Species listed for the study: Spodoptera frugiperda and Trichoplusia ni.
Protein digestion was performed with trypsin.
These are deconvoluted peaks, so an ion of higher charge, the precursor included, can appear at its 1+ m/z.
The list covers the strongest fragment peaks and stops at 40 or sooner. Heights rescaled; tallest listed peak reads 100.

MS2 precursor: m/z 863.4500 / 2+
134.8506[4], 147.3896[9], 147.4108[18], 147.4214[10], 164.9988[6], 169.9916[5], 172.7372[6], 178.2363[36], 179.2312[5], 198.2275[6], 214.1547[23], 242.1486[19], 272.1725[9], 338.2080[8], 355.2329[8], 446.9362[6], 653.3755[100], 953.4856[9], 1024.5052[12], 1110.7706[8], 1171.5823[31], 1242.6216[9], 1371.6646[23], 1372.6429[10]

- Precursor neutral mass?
  Subtract 1.00728 from the m/z and multiply the result by 2: 1724.885 Da.

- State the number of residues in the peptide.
  Length: 16 residues.

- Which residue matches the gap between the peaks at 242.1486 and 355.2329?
  Difference 113.0843, in line with leucine or isoleucine (L/I) (residue mass 113.0841).

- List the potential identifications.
  QLIEAFAANDPANVPR (prob. 99%)

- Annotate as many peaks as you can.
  [(272.1725, "y2"), (653.3755, "y6"), (953.4856, "y9"), (1024.5052, "y10"), (1171.5823, "y11"), (1242.6216, "y12"), (1371.6646, "y13"), (242.1486, "b2"), (355.2329, "b3"), (338.2080, "b3-NH3"), (214.1547, "a2")]

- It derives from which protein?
  Exportin-4 (LOC113498021, A0A7E5W045, Trichoplusia ni), residues 1039 to 1054.